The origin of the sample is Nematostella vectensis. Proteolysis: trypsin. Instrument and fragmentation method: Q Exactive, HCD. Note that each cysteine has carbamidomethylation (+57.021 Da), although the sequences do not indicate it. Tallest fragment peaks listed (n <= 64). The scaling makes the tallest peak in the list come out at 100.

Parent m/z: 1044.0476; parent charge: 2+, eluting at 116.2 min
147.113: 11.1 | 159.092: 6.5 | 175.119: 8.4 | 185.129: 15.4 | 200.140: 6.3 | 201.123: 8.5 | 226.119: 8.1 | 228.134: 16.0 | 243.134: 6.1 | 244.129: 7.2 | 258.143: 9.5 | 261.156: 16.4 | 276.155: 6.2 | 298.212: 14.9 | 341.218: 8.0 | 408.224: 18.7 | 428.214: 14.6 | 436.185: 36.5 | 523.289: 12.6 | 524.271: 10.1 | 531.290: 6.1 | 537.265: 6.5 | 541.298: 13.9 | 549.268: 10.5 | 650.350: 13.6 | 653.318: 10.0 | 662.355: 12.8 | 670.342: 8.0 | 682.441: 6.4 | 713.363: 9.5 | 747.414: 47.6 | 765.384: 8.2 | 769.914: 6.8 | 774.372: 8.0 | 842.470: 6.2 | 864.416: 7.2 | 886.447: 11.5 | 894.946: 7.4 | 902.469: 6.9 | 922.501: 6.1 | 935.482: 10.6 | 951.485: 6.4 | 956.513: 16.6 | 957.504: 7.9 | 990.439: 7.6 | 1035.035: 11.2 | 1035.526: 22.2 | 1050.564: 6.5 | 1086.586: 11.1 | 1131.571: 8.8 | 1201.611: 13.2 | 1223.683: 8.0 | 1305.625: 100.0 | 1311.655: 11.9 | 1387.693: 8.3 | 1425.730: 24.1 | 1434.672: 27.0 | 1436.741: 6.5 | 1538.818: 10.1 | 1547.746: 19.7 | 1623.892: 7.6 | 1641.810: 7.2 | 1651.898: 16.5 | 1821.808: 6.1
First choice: RWLLLCNPGLSDLICEK, confident
PTMs: only the fixed ones; Mass error: +4.9 ppm; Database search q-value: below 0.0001; Protein match: Alpha-1,4 glucan phosphorylase (NEMVEDRAFT_v1g246875, A7SR65); Observed mass: 2086.081 Da
Ions assigned:
147.11: y1
159.09: Imm-W
258.14: y2-H2O
276.16: y2
436.19: y3
549.27: y4
662.36: y5
682.44: b5
713.36: b12^2
769.91: b13^2
842.47: b6
864.42: y7
956.51: b7
1035.04: p-H2O^2
1035.53: p-NH3^2
1131.57: y10
1223.68: b10
1425.73: b12
1538.82: b13
1651.90: b14